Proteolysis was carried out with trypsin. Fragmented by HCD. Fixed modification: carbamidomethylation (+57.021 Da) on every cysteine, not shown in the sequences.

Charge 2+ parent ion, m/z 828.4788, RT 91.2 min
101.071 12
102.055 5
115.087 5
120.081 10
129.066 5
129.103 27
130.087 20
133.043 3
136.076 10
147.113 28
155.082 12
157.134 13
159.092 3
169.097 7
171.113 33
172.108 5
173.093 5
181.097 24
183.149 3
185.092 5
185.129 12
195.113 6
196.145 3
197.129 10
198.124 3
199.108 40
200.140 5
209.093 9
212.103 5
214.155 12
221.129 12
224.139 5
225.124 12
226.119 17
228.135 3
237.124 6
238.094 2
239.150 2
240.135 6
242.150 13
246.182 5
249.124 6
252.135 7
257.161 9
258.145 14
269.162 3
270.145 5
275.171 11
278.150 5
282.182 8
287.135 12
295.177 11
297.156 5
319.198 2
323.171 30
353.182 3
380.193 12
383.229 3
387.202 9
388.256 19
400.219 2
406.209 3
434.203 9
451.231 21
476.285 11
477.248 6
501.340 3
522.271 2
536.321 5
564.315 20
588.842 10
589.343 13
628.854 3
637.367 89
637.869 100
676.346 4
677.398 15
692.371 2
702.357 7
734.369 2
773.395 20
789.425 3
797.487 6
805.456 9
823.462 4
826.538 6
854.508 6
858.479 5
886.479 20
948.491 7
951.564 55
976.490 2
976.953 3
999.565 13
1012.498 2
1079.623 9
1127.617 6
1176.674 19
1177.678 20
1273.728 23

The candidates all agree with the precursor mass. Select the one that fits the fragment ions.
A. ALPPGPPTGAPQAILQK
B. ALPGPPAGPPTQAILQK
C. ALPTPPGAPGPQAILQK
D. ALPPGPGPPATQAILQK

ALPTPPGAPGPQAILQK, option C.

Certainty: 99%
Peaks accounted for:
637.869,y13²⁺ isotope
637.367,y13²⁺
951.564,y9
323.171,int PPGA
147.113,y1
129.103,y1-H2O
1273.728,y13
451.231,int PGPQA
1177.678,y12 isotope
564.315,int PGPQAI
130.087,y1-NH3
388.256,y3
1176.674,y12
226.119,int PGA
258.145,y2-NH3
157.134,a2
589.343,y12²⁺ isotope
380.193,int PGPQ
101.071,imm Q
185.129,b2
275.171,y2
476.285,y9²⁺
588.842,y12²⁺
1079.623,y11
257.161,y2-H2O
282.182,b3
252.135,int PPG
797.487,y7
477.248,int PPGAPG
854.508,y8
297.156,int PQA
501.340,y4
628.854,y13-NH3²⁺
353.182,int TPPG
383.229,b4